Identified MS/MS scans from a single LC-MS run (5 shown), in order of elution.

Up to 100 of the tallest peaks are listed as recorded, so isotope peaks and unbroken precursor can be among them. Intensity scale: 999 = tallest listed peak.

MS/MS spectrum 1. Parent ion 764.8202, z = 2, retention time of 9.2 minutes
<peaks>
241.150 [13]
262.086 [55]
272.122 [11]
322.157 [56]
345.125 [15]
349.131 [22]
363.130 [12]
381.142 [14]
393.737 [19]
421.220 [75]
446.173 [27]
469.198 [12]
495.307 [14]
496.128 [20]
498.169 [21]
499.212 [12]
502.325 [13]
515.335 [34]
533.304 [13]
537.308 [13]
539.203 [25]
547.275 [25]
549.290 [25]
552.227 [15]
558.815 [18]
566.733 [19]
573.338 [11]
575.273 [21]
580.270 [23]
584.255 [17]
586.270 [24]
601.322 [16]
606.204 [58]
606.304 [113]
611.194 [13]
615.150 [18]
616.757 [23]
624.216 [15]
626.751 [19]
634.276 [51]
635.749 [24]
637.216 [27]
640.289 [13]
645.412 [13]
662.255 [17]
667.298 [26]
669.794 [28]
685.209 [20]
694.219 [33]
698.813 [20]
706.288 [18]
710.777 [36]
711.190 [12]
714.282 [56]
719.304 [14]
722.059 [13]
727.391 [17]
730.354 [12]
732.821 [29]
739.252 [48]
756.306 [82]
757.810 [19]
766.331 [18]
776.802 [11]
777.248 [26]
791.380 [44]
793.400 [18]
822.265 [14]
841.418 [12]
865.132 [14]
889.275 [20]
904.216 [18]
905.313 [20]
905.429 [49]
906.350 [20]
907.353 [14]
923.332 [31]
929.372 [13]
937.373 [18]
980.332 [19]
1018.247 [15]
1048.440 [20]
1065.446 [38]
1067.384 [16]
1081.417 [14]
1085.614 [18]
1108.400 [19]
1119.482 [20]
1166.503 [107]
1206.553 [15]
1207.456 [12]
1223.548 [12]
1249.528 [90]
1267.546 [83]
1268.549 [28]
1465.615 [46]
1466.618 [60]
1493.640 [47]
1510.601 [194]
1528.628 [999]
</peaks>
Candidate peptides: {"TC[+57.0215]TTC[+57.0215]NGQGQVM[+15.9949]R": "very high"}
Matched intensity: 58%
Protein's organism: Flavobacterium johnsoniae
Neutral mass: 1527.626 Da
Order not shown by the fragments: G7-Q8, M12-R13
Peak identities: [(1528.628, "prec"), (606.304, "y5"), (1166.503, "y10"), (1249.528, "y11-H2O"), (1267.546, "y11"), (756.306, "prec-NH3++"), (421.220, "y3"), (606.204, "b5-H2O"), (714.282, "y12++"), (322.157, "y2"), (262.086, "b2"), (634.276, "y11++"), (905.429, "y8"), (791.380, "y7"), (1065.446, "y9"), (923.332, "b8"), (732.821, "prec-CH4SO++"), (1268.549, "y11 M+1"), (446.173, "b4-H2O"), (777.248, "b7-H2O"), (549.290, "y4"), (905.313, "b8-H2O"), (1048.440, "y9-NH3"), (1108.400, "b10"), (345.125, "b3-H2O"), (624.216, "b5"), (1207.456, "b11"), (363.130, "b3")]

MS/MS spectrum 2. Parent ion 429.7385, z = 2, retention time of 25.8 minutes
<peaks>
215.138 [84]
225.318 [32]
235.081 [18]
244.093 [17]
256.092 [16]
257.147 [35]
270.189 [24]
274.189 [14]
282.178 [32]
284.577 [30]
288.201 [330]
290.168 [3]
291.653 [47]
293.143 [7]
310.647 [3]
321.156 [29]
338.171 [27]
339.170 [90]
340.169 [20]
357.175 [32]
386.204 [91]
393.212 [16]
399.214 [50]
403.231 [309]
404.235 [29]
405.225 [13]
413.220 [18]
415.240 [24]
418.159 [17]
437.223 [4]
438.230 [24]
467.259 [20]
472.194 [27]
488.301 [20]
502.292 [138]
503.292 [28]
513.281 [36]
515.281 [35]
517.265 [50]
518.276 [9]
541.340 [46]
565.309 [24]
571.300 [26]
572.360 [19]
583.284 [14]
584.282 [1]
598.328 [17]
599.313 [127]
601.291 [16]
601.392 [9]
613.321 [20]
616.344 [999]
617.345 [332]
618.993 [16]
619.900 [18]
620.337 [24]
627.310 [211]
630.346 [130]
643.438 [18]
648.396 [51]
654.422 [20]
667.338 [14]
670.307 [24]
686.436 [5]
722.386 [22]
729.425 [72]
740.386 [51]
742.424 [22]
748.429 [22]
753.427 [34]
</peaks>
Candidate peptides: {"EINVDIR": "very high"}
Matched intensity: 64%
Neutral mass: 857.462 Da
Order not shown by the fragments: I6-R7
Peak identities: [(616.344, "y5"), (617.345, "y5 M+1"), (288.201, "y2"), (403.231, "y3"), (502.292, "y4"), (599.313, "y5-NH3"), (386.204, "y3-NH3"), (339.170, "b3-H2O"), (215.138, "a2"), (729.425, "y6"), (357.175, "b3"), (404.235, "y3 M+1"), (503.292, "y4 M+1"), (438.230, "b4-H2O"), (598.328, "y5-H2O"), (667.338, "b6-NH3")]

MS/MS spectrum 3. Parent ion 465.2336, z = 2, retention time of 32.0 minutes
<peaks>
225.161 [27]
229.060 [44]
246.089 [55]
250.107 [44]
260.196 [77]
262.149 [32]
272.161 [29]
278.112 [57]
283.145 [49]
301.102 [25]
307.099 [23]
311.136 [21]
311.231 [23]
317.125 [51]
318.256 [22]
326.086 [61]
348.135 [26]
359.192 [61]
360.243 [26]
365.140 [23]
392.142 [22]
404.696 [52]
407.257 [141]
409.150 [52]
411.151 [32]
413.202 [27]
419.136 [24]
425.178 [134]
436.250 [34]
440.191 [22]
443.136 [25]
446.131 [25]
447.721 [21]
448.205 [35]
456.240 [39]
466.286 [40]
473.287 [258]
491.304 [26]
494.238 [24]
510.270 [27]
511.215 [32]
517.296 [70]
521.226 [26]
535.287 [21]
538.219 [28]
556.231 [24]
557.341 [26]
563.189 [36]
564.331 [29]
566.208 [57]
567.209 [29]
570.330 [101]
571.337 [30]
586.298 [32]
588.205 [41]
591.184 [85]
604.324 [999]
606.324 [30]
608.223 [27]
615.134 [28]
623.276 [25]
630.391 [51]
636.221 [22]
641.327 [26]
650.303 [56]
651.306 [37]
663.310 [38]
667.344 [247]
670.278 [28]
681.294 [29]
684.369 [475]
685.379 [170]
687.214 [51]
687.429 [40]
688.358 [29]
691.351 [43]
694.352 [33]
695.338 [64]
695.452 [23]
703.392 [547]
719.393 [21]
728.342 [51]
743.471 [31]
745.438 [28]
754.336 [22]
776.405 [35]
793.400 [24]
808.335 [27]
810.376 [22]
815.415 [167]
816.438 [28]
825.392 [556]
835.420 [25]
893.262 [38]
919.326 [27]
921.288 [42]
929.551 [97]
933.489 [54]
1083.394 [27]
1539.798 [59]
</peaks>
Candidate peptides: {"NMNYFLK": "high"}
Matched intensity: 19%
Neutral mass: 928.453 Da
Order not shown by the fragments: L6-K7
Peak identities: [(684.369, "y5"), (667.344, "y5-NH3"), (815.415, "y6"), (407.257, "y3"), (570.330, "y4"), (260.196, "y2"), (246.089, "b2"), (229.060, "b2-NH3"), (571.337, "y4 M+1"), (670.278, "b5")]

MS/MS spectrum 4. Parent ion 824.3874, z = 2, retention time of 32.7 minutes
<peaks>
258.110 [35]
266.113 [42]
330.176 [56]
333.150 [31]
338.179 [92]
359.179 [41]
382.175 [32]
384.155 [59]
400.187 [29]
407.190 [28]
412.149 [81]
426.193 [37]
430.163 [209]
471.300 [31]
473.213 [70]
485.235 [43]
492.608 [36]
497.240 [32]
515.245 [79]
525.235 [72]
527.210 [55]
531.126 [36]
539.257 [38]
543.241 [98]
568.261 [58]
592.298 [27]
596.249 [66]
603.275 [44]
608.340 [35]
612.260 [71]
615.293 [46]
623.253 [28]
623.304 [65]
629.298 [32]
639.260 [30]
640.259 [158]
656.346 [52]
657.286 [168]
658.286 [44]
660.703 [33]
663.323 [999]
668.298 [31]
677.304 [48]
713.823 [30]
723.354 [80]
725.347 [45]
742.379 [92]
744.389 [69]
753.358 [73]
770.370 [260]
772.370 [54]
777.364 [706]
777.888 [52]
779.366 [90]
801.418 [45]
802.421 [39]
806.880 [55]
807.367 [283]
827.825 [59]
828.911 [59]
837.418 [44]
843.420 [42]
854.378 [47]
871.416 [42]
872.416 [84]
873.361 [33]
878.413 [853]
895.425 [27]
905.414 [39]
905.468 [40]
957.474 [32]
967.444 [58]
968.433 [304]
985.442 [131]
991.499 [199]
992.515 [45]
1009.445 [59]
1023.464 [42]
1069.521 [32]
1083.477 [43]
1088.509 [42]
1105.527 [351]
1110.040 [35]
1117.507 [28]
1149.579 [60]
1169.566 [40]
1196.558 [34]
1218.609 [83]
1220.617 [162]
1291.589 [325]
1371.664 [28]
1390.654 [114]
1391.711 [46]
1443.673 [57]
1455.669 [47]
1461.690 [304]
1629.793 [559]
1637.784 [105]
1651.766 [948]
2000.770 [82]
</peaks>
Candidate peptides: {"DAAGDLNLTNPNNYR": "very high"}
Matched intensity: 51%
Neutral mass: 1646.760 Da
Order not shown by the fragments: D1-A2, G4-D5, P11-N12, Y14-R15
Peak identities: [(663.323, "y5"), (878.413, "y7"), (777.364, "y6"), (1105.527, "y9"), (968.433, "b10-NH3"), (1461.690, "y13"), (770.370, "b8"), (430.163, "b5"), (991.499, "y8"), (657.286, "b7"), (640.259, "b7-NH3"), (985.442, "b10"), (1390.654, "y12"), (543.241, "b6"), (338.179, "y2"), (1218.609, "y10"), (412.149, "b5-H2O"), (515.245, "a6"), (525.235, "b6-H2O"), (967.444, "b10-H2O"), (1443.673, "y13-H2O"), (854.378, "b9-NH3"), (1455.669, "b14-H2O"), (658.286, "b7 M+1"), (843.420, "a9"), (871.416, "b9"), (1088.509, "y9-NH3"), (258.110, "b3"), (1196.558, "b12")]

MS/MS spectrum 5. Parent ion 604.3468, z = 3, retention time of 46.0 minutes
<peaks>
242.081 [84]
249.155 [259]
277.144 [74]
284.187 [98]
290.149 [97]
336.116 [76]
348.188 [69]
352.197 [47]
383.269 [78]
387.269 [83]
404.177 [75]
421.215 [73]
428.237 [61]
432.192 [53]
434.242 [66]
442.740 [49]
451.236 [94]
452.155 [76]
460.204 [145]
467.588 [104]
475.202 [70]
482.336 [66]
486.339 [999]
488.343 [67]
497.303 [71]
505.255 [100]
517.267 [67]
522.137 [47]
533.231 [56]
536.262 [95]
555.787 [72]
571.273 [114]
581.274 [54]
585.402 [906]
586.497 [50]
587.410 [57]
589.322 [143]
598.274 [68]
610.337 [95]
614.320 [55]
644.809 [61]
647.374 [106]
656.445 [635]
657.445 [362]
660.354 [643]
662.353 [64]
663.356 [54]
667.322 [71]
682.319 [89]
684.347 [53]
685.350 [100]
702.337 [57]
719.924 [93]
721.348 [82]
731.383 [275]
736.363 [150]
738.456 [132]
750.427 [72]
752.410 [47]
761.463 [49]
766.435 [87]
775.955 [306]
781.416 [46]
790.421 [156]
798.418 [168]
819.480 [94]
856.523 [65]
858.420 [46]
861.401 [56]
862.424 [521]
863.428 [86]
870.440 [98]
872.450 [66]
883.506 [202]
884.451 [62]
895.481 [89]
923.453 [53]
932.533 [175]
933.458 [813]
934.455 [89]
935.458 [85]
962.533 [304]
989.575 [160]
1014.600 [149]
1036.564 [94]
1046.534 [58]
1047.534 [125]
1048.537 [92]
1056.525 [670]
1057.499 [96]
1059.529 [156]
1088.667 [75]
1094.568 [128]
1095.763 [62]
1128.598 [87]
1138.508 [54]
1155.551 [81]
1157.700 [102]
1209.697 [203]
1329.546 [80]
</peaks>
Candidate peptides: {"NFITHAISGDVAVVIVR": "very high"}
Matched intensity: 28%
Neutral mass: 1810.019 Da
Order not shown by the fragments: N1-A6, G9-D10, I15-R17
Peak identities: [(486.339, "y4"), (585.402, "y5"), (1056.525, "b10"), (656.445, "y6"), (657.445, "y6 M+1"), (1014.600, "y10"), (387.269, "y3"), (667.322, "b6-NH3"), (884.451, "b8"), (684.347, "b6"), (442.740, "b8++"), (352.197, "int ITH")]

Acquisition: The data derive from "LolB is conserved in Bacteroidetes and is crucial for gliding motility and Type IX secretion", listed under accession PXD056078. Biological source: Flavobacterium johnsoniae. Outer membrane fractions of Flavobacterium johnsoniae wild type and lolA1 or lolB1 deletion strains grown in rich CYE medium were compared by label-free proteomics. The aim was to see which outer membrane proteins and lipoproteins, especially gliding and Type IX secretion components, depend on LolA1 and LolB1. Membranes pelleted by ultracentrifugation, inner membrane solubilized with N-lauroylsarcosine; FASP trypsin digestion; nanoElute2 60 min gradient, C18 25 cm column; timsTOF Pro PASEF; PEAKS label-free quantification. The protease here was trypsin. Spectrometer: timsTOF Pro.